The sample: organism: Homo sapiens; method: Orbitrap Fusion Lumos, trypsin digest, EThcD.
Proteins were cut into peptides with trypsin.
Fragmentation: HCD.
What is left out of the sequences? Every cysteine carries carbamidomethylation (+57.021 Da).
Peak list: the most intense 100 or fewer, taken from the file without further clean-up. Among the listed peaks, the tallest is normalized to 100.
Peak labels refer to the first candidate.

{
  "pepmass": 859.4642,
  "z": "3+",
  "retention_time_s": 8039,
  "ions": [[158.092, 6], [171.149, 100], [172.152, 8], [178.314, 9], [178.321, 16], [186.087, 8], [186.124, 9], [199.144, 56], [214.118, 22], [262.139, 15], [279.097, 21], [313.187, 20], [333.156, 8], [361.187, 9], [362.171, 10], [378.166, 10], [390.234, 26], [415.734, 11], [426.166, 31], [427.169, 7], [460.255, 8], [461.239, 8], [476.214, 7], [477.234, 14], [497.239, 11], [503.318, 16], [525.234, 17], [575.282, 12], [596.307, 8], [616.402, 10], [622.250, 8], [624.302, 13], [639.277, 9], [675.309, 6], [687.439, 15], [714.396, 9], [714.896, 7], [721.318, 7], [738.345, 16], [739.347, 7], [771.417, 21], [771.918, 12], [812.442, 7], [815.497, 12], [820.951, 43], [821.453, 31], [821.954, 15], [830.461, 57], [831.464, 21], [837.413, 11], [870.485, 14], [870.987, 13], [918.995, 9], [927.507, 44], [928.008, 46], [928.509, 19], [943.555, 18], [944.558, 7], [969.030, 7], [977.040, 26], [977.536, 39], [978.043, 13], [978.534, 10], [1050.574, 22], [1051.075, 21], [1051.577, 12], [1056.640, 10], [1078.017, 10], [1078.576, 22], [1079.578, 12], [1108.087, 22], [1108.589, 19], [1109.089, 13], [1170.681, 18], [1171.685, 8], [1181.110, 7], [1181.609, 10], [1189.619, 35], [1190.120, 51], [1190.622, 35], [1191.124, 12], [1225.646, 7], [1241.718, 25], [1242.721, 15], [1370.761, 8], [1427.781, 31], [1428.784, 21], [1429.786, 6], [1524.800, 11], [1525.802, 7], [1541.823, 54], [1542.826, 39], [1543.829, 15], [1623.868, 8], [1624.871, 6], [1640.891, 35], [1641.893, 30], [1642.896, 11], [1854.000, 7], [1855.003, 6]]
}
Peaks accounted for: 262.139 y2 +DK, 390.234 y3 +K, 503.318 y4 +I, 616.402 y5 +L, 687.439 y6 +A, 815.497 y7 +Q, 943.555 y8 +Q, 1056.640 y9 +L, 1170.681 y10 +N, 1241.718 y11 +A, 1370.761 y12 +E, 1427.781 y13 +G, 714.396 y13(2+), 1541.823 y14 +N, 771.417 y14(2+), 1640.891 y15 +V, 820.951 y15(2+), 870.485 y16(2+) +V, 1854.000 y17 +N, 927.507 y17(2+), 977.040 y18(2+) +V, 1050.574 y19(2+) +F, 1108.087 y20(2+) +D, 1189.619 y21(2+) +Y, 199.144 b2 +VV, 477.234 b4 +YD, 624.302 b5 +F, 837.413 b7 +VN, 1524.800 y14-17, 1623.868 y15-17, 812.442 y15-17(2+), 918.995 y17-17(2+), 1181.110 y21-17(2+), 171.149 a2, 596.307 a5, 158.092 internal AN-28, 186.087 internal AN, 186.124 internal VN-28, 214.118 internal VN, 279.097 internal YD, 313.187 internal VNV, 361.187 internal FVN, 362.171 internal DFV, 378.166 internal VYD, 426.166 internal YDF, 460.255 internal FVNV, 476.214 internal DFVN, 525.234 internal VYDF, 172.152 a2 iso1, 427.169 internal YDF iso1, 714.896 y13(2+) iso1, 771.918 y14(2+) iso1, 821.453 y15(2+) iso1, 821.954 y15(2+) iso2, 870.987 y16(2+) iso1, 928.008 y17(2+) iso1, 928.509 y17(2+) iso2, 944.558 y8 iso1, 977.536 y18(2+) iso1, 978.043 y18(2+) iso2, 1051.075 y19(2+) iso1, 1051.577 y19(2+) iso2, 1108.589 y20(2+) iso1, 1109.089 y20(2+) iso2, 1171.685 y10 iso1, 1181.609 y21-17(2+) iso1, 1190.120 y21(2+) iso1, 1190.622 y21(2+) iso2, 1191.124 y21(2+) iso3, 1242.721 y11 iso1, 1428.784 y13 iso1, 1429.786 y13 iso2, 1525.802 y14-17 iso1, 1542.826 y14 iso1, 1543.829 y14 iso2, 1624.871 y15-17 iso1, 1641.893 y15 iso1, 1642.896 y15 iso2, 1855.003 y17 iso1
ID: VVYDFVNVVNGEANLQQALIKDK (prob. 0.99)
Formula: C116H186N30O36
Monoisotopic mass: 2575.3646 Da
Precursor error: +2.4 ppm
Cleavages seen: 20 of 22
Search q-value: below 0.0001
Order not shown by the fragments: D22-K23